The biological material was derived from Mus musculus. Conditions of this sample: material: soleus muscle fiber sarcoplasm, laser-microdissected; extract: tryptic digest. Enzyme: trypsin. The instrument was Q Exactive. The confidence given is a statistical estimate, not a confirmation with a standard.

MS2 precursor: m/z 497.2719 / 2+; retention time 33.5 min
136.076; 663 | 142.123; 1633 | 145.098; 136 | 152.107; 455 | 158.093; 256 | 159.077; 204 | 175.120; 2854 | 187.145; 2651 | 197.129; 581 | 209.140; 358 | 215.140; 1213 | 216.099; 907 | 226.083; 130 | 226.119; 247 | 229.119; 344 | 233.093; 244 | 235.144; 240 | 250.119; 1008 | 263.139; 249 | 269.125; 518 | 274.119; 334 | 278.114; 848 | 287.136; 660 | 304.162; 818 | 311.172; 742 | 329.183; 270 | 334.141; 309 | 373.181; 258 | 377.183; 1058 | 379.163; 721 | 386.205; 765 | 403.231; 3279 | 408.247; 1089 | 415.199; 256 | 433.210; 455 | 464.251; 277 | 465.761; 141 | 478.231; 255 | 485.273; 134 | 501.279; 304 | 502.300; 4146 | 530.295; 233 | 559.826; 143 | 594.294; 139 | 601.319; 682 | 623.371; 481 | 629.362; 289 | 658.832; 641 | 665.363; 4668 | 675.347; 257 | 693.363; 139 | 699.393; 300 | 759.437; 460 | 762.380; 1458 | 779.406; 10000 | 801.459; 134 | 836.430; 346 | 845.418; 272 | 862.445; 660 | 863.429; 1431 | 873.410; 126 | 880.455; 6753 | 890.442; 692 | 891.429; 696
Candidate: ITNYVVER
Match probability: 99%
Modified residues: none
Elemental formula: C44H72N12O14
Precursor error: +0.2 ppm
Matched intensity: 79%
Cleavages seen: 7 of 7
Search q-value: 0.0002
Protein: Titin (Ttn, A2ASS6)
Species: Mus musculus
Peak labels:
ion	m/z
imm Y	136.076
y1-NH3	158.093
y1	175.120
a2	187.145
b2-H2O	197.129
b2	215.140
internal TN	216.099
internal VE	229.119
internal YV-CO	235.144
internal NY-CO	250.119
internal YV	263.139
internal NY	278.114
y2-NH3	287.136
y2	304.162
b3-H2O	311.172
b3	329.183
internal NYV	377.183
internal TNY	379.163
y3-NH3	386.205
y3	403.231
internal TNYV	478.231
y4-NH3	485.273
y4	502.300
y5	665.363
y6-NH3	762.380
y6	779.406
y7-H2O	862.445
y7-NH3	863.429
y7	880.455